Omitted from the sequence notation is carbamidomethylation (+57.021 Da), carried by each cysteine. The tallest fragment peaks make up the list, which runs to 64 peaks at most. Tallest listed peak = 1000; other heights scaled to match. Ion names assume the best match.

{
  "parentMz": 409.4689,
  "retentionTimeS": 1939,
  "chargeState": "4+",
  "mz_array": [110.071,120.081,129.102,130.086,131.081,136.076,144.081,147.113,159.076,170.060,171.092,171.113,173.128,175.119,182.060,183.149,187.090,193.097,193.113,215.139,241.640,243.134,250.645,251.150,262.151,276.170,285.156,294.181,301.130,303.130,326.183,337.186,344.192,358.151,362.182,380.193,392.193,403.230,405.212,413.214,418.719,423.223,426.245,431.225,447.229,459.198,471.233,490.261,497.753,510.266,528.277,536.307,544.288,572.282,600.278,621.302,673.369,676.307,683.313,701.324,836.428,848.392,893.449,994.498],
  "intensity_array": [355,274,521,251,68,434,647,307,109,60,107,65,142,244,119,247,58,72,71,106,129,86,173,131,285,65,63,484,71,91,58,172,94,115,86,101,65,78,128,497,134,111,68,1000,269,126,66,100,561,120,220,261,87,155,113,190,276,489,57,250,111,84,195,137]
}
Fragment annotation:
  147.113 y1+ +K
  294.181 y2+ +F
  423.223 y3+ +E
  536.307 y4+ +L
  673.369 y5+ +H
  337.186 y5++
  836.428 y6+ +Y
  418.719 y6++
  893.449 y7+ +G
  447.229 y7++
  994.498 y8+ +T
  497.753 y8++
  344.192 b4+
  431.225 b5+ +S
  528.277 b6+ +P
  129.102 y1-H2O+
  130.086 y1-NH3+
  276.170 y2-H2O+
  326.183 b4-H2O+
  413.214 b5-H2O+
  510.266 b6-H2O+
  403.230 a5+
  405.212 parent-NH3++++
  131.081 TG-CO internal
  159.076 TG internal
  215.139 IT internal
  243.134 LE internal
  251.150 HL internal
  301.130 YH internal
  303.130 TGGS internal
  358.151 GYH internal
  362.182 HLE-H2O internal
  380.193 HLE internal
  459.198 TGYH internal
  471.233 GYHL internal
  110.071 immonium H
  120.081 immonium F
  136.076 immonium Y
Sequence: KTGGSPITGYHLEFK
Estimated probability: 0.99
Modified residues: none
Calculated monoisotopic mass: 1633.8464 Da
Cleavages seen: 11 of 14
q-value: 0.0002
Source protein: Titin (TTN, Q8WZ42)
Residues: 21128-21142

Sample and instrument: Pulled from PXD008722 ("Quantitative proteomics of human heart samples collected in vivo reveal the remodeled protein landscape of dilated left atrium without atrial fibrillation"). Biological source: Homo sapiens. The protease here was trypsin. Spectra were acquired by HCD fragmentation; the instrument was Q Exactive.